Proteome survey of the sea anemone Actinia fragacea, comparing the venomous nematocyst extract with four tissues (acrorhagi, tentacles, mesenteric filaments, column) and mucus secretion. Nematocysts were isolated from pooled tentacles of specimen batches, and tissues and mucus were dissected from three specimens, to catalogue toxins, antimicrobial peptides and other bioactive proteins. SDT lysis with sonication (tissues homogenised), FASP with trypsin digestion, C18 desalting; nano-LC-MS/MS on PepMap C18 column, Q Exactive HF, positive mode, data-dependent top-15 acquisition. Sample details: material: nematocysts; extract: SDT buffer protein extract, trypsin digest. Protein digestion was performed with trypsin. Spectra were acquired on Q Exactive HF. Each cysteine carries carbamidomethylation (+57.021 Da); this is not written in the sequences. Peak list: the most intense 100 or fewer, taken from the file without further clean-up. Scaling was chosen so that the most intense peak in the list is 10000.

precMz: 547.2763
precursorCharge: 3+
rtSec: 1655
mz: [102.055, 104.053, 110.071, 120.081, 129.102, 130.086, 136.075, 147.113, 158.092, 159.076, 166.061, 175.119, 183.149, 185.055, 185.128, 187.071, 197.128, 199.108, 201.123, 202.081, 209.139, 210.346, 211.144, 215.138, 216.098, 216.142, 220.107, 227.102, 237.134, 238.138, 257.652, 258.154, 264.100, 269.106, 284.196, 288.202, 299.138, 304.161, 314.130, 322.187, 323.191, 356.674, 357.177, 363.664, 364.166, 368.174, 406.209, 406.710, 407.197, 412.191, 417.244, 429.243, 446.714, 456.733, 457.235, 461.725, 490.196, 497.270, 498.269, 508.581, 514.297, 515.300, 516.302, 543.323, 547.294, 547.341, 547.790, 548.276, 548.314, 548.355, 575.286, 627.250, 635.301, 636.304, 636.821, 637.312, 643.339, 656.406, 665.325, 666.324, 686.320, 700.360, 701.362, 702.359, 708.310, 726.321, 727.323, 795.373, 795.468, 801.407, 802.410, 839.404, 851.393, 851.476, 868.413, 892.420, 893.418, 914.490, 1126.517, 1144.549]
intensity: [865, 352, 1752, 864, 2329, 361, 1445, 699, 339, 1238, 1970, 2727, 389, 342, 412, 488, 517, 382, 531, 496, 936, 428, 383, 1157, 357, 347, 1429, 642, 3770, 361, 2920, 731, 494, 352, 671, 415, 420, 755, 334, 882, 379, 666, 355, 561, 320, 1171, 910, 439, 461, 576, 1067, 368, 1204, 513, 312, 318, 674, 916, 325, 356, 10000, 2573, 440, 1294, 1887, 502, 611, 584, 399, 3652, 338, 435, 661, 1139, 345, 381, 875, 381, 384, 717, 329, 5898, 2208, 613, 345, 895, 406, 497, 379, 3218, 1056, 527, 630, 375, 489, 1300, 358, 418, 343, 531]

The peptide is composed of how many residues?
14 residues long.

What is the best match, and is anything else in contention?
1. VHMKDDLTGEPLER - 99%

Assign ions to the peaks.
imm. E 102.06; imm. M 104.05; imm. H 110.07; y1-NH3 158.09; TG internal 159.08; y1 175.12; PL-CO internal 183.15; GE internal 187.07; LT-H2O internal 197.13; EP-CO internal 199.11; a2 209.14; PL internal 211.14; LT internal 215.14; LT internal isotope 216.14; EP internal 227.10; b2 237.13; b2 isotope 238.14; y4^2+ 257.65; y4^2+ isotope 258.15; HM internal 269.11; y2 304.16; b6^2+ 363.66; b6^2+ isotope 364.17; b3 368.17; y3 417.24; b8-H2O^2+ 461.73; MKDD internal 490.20; y4-NH3 497.27; y4-NH3 isotope 498.27; y4 514.30; y4 isotope 515.30; y4 2nd isotope 516.30; y11^2+ 636.82; y5 643.34; y6 700.36; y6 isotope 701.36; y6 2nd isotope 702.36; b6-H2O 708.31; b6 726.32; b6 isotope 727.32; y7 801.41; y7 isotope 802.41; b7 839.40; y8 914.49; b10 1126.52; y10 1144.55